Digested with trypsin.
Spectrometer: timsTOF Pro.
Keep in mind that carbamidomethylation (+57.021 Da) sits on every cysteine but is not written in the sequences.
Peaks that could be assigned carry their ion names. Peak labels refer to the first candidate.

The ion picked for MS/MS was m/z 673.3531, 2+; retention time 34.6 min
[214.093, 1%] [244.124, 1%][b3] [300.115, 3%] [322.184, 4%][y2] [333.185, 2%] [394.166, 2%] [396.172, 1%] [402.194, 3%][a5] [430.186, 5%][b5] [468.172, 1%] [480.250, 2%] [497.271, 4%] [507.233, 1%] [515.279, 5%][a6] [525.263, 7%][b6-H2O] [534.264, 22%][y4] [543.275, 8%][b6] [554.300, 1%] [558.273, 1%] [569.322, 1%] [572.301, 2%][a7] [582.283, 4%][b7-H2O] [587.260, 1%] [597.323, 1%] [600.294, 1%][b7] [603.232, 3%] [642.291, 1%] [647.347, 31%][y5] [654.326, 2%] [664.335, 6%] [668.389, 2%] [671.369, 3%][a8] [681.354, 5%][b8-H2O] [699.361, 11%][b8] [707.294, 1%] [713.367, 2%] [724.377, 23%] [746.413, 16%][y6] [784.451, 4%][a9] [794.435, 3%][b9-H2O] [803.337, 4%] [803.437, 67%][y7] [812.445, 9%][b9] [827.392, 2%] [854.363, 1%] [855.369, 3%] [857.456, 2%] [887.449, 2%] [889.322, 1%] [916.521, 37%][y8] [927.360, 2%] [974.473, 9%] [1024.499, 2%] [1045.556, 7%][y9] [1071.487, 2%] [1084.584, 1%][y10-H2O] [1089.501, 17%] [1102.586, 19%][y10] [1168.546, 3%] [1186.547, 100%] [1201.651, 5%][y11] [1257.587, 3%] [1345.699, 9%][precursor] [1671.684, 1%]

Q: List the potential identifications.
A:
#1 GSVGELGVLPDFR (confident, 99%)
Probably co-isolated: SAPDSYPFFWK, charge 2, m/z 672.81; its peaks: y5 724.377, y7 974.473, y8 1089.501, y9 1186.547, y10 1257.587